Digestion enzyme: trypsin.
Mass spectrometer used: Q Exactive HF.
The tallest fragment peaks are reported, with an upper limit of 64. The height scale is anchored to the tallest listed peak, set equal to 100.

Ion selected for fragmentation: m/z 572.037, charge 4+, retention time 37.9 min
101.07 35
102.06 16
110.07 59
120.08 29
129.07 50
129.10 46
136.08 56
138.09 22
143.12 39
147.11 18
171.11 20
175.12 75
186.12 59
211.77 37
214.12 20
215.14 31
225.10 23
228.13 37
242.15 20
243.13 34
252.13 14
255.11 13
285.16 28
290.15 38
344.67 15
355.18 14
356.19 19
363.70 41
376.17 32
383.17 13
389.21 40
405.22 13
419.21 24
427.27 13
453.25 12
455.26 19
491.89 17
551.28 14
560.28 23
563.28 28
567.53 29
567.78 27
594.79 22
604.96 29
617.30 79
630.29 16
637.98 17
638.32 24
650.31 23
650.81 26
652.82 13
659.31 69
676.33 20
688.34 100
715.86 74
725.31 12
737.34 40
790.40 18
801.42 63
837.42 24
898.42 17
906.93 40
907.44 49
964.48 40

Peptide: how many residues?
The peptide is 22 residues long.

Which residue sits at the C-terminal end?
The residue is arginine (R).

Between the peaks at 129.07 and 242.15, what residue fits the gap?
Here the gap is 113.08, a match for leucine or isoleucine (L/I) with its residue mass of 113.08.

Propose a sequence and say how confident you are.
AGLNVGTNQLESHYLAGGNVDR [high]

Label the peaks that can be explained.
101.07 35 a2+
102.06 16 E immonium
110.07 59 H immonium
120.08 29 ?
129.07 50 b2+
129.10 46 ?
136.08 56 Y immonium
138.09 22 ?
143.12 39 GL-CO internal
147.11 18 ?
171.11 20 GL internal
175.12 75 y1+
186.12 59 NV-CO internal
211.77 37 ?
214.12 20 NV internal
215.14 31 LE-CO internal
225.10 23 SH internal
228.13 37 LN internal
242.15 20 b3+
243.13 34 LE internal
252.13 14 y4++
255.11 13 ?
285.16 28 GLN internal
290.15 38 y2+
344.67 15 y7++
355.18 14 ?
356.19 19 b4+
363.70 41 ?
376.17 32 ?
383.17 13 ?
389.21 40 y3+
405.22 13 ?
419.21 24 ?
427.27 13 a5+
453.25 12 ?
455.26 19 b5+
491.89 17 ?
551.28 14 y10++
560.28 23 y5+
563.28 28 ?
567.53 29 parent-H2O++++
567.78 27 parent-NH3++++
594.79 22 y11++
604.96 29 ?
617.30 79 y6+
630.29 16 ?
637.98 17 ?
638.32 24 ?
650.31 23 y12-H2O++
650.81 26 y12-H2O++ M+1
652.82 13 ?
659.31 69 y12++
676.33 20 ?
688.34 100 y7+
715.86 74 y13++
725.31 12 ?
737.34 40 ?
790.40 18 b15-H2O++
801.42 63 y8+
837.42 24 b9-H2O+
898.42 17 ?
906.93 40 y17-H2O++
907.44 49 y17-H2O++ M+1
964.48 40 y9+

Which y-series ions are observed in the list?
y1, y2, y3, y4, y5, y6, y7, y8, y9, y10, y11, y12 and y13.

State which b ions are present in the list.
b2, b3, b4 and b5.

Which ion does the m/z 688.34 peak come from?
Identity of m/z 688.34: y7+ - the last 7 residues (AGGNVDR), charge 1+.

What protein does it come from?
Flotillin-like protein FloA (floA, P54466), residues 69 to 90.